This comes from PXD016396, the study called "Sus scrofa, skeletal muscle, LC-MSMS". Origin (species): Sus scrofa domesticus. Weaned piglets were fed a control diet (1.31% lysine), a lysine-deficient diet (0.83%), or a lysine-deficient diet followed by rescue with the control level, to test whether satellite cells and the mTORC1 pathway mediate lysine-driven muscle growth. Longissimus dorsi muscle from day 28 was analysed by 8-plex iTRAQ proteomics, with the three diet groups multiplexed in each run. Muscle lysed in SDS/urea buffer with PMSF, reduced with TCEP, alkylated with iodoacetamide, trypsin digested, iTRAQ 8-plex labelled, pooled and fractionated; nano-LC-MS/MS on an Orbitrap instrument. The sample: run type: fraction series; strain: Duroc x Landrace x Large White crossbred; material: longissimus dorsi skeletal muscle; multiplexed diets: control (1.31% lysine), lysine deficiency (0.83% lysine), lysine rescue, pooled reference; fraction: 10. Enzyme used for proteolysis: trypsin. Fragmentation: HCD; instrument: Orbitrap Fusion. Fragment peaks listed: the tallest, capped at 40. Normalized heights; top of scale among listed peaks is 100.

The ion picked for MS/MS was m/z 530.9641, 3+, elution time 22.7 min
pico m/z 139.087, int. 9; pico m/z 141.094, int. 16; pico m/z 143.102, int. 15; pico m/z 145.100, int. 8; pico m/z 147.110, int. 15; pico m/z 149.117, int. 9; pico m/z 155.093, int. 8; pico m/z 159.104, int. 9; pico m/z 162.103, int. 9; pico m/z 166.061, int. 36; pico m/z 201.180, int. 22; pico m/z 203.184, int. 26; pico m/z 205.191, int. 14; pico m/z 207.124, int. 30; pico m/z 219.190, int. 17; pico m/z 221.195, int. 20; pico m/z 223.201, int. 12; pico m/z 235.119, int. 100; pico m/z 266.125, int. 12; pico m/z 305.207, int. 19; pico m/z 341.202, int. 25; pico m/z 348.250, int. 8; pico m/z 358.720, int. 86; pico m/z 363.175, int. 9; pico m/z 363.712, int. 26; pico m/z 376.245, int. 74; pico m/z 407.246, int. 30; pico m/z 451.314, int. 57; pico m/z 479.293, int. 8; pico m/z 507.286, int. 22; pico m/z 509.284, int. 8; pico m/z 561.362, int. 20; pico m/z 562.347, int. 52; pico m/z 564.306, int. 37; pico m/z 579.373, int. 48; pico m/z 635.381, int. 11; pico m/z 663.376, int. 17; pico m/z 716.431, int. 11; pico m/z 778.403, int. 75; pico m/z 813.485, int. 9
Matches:
1. (+304.21)-AMGVDPHQK(+304.21)	very strong
Error: -6.6 ppm
Bond coverage: 8 of 8
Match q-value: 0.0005
Organism: Sus scrofa
Order not fixed by the main ion series: none
What each peak is:
451.31 → y1
579.37 → y2
716.43 → y3
358.72 → y3²⁺
813.49 → y4
407.25 → y4²⁺
376.25 → b1
507.29 → b2
564.31 → b3
663.38 → b4
778.40 → b5
561.36 → y2-H2O
562.35 → y2-NH3
348.25 → a1
479.29 → a2
635.38 → a4
207.12 → internal PH-CO
235.12 → internal PH
266.13 → internal HQ
363.18 → internal PHQ